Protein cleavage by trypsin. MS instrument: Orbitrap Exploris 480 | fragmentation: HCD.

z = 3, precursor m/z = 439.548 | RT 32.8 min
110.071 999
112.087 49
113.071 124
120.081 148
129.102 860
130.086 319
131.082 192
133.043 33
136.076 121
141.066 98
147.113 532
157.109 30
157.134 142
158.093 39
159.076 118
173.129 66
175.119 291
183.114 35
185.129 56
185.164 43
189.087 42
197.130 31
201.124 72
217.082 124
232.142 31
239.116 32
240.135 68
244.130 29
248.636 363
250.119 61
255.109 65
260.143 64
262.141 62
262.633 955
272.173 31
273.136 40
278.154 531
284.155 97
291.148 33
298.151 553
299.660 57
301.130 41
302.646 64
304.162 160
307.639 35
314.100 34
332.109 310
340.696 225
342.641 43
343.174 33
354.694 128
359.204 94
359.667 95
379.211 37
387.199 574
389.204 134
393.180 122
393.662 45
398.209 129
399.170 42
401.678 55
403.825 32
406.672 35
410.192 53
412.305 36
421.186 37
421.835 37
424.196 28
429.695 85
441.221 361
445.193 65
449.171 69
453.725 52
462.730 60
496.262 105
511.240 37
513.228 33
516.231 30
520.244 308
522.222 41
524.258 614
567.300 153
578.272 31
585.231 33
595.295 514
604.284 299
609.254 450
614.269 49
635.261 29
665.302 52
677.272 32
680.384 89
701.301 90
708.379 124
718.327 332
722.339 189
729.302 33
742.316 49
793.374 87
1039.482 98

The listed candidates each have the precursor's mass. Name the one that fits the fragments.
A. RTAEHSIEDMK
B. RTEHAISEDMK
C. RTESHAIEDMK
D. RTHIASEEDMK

B; RTEHAISEDMK.

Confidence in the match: secure, 99%
Ions assigned: 110.07 imm. H, 262.63 b4 2+, 129.10 y1-H2O, 524.26 b4, 387.20 b3, 298.15 b5 2+, 147.11 y1, 278.15 y2, 595.30 b5, 609.25 y5, 130.09 y1-NH3, 332.11 internal-SED, 520.24 b9 2+, 722.34 y6, 567.30 a5, 157.13 internal-AI-CO, 389.20 b7-H2O 2+, 398.21 b7 2+, 354.69 b6 2+, 708.38 b6, 217.08 internal-SE, 393.18 y3, 496.26 a4, 1039.48 b9, 359.20 a3, 680.38 a6, 793.37 y7, 201.12 internal-IS, 173.13 internal-IS-CO, 445.19 internal-ISED, 260.14 y2-H2O, 462.73 b8 2+, 185.13 internal-AI, 453.73 b8-H2O 2+, 112.09 imm. R-NH3, 189.09 internal-SE-CO, 522.22 y4, 511.24 b9-H2O 2+, 183.11 internal-IS-H2O, 314.10 internal-SED-H2O, 578.27 b5-NH3